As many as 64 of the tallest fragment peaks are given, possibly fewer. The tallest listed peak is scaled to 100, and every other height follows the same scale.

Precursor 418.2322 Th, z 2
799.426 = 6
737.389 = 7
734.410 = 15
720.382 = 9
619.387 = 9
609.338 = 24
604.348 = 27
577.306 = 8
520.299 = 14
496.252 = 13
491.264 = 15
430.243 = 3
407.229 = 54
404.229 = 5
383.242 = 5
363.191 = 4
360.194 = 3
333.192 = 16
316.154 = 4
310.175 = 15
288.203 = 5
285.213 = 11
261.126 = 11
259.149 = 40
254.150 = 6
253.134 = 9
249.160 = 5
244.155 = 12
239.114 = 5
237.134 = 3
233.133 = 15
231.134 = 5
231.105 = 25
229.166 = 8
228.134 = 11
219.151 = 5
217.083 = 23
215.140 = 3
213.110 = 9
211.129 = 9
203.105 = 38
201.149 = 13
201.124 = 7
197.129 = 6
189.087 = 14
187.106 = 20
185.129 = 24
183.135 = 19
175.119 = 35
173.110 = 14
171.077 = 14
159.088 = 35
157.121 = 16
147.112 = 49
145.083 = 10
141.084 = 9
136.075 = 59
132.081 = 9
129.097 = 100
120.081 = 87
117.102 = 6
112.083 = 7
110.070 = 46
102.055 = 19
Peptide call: TDVLPYK
Conf.: very strong
PTMs: none; Molecular formula: C39H62N8O12; Matched intensity: 21%; Bond coverage: 6 of 6; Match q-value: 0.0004; Observed mass: 834.450 Da
Interpreted peaks: y1 = 147.112 | y2 = 310.175 | y3 = 407.229 | y5 = 619.387 | y6 = 734.410 | b2 = 217.083 | b3 = 316.154 | a2 = 189.087 | imm Y = 136.075

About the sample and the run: Digested with trypsin.